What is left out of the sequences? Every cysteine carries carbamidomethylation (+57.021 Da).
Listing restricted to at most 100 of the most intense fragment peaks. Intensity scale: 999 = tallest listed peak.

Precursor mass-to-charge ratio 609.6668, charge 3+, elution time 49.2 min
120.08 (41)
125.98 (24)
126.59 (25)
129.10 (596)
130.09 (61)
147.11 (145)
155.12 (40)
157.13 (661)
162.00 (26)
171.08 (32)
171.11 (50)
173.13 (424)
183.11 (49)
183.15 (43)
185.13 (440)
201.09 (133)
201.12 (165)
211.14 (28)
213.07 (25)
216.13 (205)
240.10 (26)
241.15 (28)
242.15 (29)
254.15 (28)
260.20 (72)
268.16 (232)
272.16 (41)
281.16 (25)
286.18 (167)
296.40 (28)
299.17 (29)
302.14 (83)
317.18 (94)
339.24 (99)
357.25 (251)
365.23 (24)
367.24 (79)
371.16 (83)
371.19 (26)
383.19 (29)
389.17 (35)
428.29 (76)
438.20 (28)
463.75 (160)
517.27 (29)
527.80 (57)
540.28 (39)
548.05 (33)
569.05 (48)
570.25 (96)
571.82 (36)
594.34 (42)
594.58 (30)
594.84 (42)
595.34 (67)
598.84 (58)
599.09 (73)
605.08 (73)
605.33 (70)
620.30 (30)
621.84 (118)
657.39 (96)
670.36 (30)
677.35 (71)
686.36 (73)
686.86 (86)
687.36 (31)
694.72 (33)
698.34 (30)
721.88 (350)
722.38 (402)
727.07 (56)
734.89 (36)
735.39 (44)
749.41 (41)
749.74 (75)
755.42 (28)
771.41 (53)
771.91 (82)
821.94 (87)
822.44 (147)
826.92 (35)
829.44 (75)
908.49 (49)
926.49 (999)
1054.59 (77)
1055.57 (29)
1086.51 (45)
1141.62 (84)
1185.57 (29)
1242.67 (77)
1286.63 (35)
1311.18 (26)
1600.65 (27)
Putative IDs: {"ALTVAETSKPGDTQAPLK": "confident"}
Intensity explained: 80% | Bonds covered: 14 of 17 | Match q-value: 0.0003 | From protein: Succinate dehydrogenase [ubiquinone] flavoprotein subunit, mitochondrial (LOC113493067, A0A7E5VEH7) | Position in protein: 460-477
Annotation: 129.10 y1-H2O; 130.09 y1-NH3; 147.11 y1; 157.13 a2; 171.11 int(VA); 173.13 int(TV-CO); 183.11 int(TV-H2O); 183.15 int(PL-CO); 185.13 b2; 201.09 int(AE); 201.12 int(TV); 211.14 int(PL); 216.13 int(SK); 254.15 int(TVA-H2O); 260.20 y2; 268.16 b3-H2O; 272.16 int(TVA); 286.18 b3; 299.17 int(TSK-H2O); 302.14 int(AET); 317.18 int(TSK); 339.24 y3-H2O; 357.25 y3; 367.24 b4-H2O; 371.16 int(PGDT); 389.17 int(AETS); 428.29 y4; 463.75 y9^2+; 527.80 y10^2+; 570.25 int(PGDTQA); 621.84 y12^2+; 657.39 y6; 677.35 y13-H2O^2+; 721.88 y14^2+; 722.38 y14^2+ isotope; 771.41 y15^2+; 771.91 y15^2+ isotope; 821.94 y16^2+; 822.44 y16^2+ isotope; 829.44 y8; 908.49 y9-H2O; 926.49 y9; 1054.59 y10; 1055.57 b11; 1141.62 y11; 1242.67 y12

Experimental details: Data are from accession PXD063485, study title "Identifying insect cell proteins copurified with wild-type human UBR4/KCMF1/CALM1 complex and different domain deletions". The origin of the sample is Trichoplusia ni. Sample conditions: strain: High Five cells; material: purified recombinant human UBR4/KCMF1/CALM1 complex with copurified insect proteins; extract: HisTrap affinity and size-exclusion purification. The protein sample was treated with trypsin for digestion. Instrument: Orbitrap Exploris 480, HCD.